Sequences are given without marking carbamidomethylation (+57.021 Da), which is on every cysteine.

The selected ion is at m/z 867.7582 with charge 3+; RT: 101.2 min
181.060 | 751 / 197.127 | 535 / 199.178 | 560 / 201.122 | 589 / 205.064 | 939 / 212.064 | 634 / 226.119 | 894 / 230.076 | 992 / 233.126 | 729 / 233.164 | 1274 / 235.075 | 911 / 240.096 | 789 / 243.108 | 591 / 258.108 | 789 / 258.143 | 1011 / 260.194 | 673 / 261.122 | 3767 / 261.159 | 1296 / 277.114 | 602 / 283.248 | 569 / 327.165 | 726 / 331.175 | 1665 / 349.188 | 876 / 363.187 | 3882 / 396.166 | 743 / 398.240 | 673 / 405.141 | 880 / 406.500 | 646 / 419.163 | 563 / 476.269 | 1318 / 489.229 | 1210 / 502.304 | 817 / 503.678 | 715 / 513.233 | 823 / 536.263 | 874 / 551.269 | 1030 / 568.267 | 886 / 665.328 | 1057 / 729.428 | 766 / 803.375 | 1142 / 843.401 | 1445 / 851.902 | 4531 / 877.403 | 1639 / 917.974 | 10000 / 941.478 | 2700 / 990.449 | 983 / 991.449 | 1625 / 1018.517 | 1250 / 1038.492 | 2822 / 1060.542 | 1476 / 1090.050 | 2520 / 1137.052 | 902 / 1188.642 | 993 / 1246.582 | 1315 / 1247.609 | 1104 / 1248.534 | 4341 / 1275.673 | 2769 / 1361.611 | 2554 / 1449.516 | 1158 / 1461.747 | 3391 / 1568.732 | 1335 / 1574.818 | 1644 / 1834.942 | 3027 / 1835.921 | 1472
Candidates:
1. TSSM(+15.99)GSSIPYIDASKENLDIISEK - good, 90%
Modifications: oxidation on M4
Calculated monoisotopic mass: 2600.2527 Da
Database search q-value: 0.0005
From protein: Uncharacterized protein (MEDL_67602, A0A8S3VHP3)
Species: Mytilus edulis
Precursor neutral mass: 2600.253 Da
Peak identities: 258.108 is b3-H2O, 258.143 is y2-H2O, 363.187 is y3, 405.141 is b4-H2O, 476.269 is y4, 489.229 is internal PYID, 917.974 is y16^2, 1060.542 is y9, 1090.050 is y20^2, 1188.642 is y10, 1275.673 is y11, 1461.747 is y13, 1574.818 is y14, 1834.942 is y16

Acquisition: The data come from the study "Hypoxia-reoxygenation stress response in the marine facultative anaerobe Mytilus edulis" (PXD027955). The sample was taken from Mytilus edulis. The sample: material: digestive gland mitochondria; extract: phosphoprotein enrichment; treatment: hypoxia-reoxygenation (10 min anoxia, 15 min reoxygenation). For digestion, trypsin was used. Measurements were performed with Q Exactive as the instrument.